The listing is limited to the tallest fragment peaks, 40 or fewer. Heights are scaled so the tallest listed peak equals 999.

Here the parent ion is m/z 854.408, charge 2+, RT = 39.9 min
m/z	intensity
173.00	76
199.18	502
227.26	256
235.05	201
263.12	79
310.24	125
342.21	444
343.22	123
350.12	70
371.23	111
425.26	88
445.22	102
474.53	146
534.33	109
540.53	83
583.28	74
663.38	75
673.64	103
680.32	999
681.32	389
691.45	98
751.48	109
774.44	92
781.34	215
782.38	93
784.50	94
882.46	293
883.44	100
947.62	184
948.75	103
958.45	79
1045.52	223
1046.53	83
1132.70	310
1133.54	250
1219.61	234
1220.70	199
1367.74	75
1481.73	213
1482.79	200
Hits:
#1 IIDFSSYTTPGTDYK (99%)
PTMs: none; Chemical formula: C78H114N16O27; Monoisotopic mass: 1706.8039 Da; Bonds covered: 11 of 14; Taxon: Ruminiclostridium cellulolyticum; Neutral mass: 1706.801 Da; Order not fixed by the main ion series: G11-T12, Y14-K15
Annotation:
199.18 a_2
227.26 b_2
310.24 y_2
342.21 b_3
425.26 y_3
583.28 y_5
680.32 y_6
681.32 y_6 M+1
781.34 y_7
782.38 y_7 M+1
882.46 y_8
883.44 y_8 M+1
1045.52 y_9
1046.53 y_9 M+1
1132.70 y_10
1133.54 y_10 M+1
1219.61 y_11
1220.70 y_11 M+1
1481.73 y_13
1482.79 y_13 M+1

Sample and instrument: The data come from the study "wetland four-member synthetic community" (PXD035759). Recorded for this sample: organism: Ruminiclostridium cellulolyticum + Desulfovibrio vulgaris + Methanospirillum hungatei + Methanosaeta concilii; strain: H10 + Hildenborough + JF-1 + GP6; material: cells (quad-culture cell pellet); medium: modified VM medium with 10 g/L cellulose. Peptides were generated by digestion with trypsin. Fragmentation by HCD; spectra measured on LTQ Orbitrap Elite. Low-resolution MS/MS; allow 0.5 m/z on fragment masses.